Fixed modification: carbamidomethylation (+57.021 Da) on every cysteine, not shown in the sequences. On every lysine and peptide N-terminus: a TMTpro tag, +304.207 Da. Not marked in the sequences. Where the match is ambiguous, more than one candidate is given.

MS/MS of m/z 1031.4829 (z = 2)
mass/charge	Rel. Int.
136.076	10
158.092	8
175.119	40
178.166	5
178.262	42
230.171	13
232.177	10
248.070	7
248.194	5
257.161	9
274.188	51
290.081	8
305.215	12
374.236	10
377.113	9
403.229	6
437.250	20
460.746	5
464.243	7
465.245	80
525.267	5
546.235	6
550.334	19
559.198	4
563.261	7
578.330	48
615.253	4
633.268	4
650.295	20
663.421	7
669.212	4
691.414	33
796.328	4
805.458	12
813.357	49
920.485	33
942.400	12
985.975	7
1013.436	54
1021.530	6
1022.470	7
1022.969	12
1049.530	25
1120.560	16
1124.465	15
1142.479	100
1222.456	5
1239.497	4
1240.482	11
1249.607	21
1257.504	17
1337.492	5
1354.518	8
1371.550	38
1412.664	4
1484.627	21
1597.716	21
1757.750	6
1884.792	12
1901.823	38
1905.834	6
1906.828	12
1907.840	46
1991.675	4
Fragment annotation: 175.119 (y1), 274.188 (y2), 403.229 (y3), 563.261 (y4), 650.295 (y5), 813.357 (y6), 942.400 (y7), 1013.436 (y8), 1142.479 (y9), 1257.504 (y10), 1371.550 (y11), 1484.627 (y12), 1597.716 (y13), 465.245 (b1), 578.330 (b2), 691.414 (b3), 805.458 (b4), 920.485 (b5), 1049.530 (b6), 1120.560 (b7), 1249.607 (b8), 1412.664 (b9), 158.092 (y1-NH3), 257.161 (y2-NH3), 546.235 (y4-NH3), 633.268 (y5-NH3), 796.328 (y6-NH3), 1124.465 (y9-H2O), 1239.497 (y10-H2O), 1240.482 (y10-NH3), 1354.518 (y11-NH3), 437.250 (a1), 550.334 (a2), 663.421 (a3), 1021.530 (a6), 1022.470 (precursor-H2O 2+), 1022.969 (precursor-NH3 2+), 248.070 (internal SC), 290.081 (internal CE), 377.113 (internal SCE), 136.076 (Y immonium), 305.215 (cleaved tag)
Rank 1: CLLNDEAEYSCEVR
P(correct): 0.99
Calculated mass: 2060.9468 Da
Error: +2.2 ppm
Matched intensity: 78%
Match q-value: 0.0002
Taxon: Mus musculus
Residues the ladder does not order: none

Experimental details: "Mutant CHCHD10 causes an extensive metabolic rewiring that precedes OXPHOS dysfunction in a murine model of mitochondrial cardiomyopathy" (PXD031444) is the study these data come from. The sample was obtained from Mus musculus. Recorded for this sample: material: heart. The proteins underwent trypsin digestion. Instrument used: Orbitrap Fusion Lumos. Fragmentation used: HCD.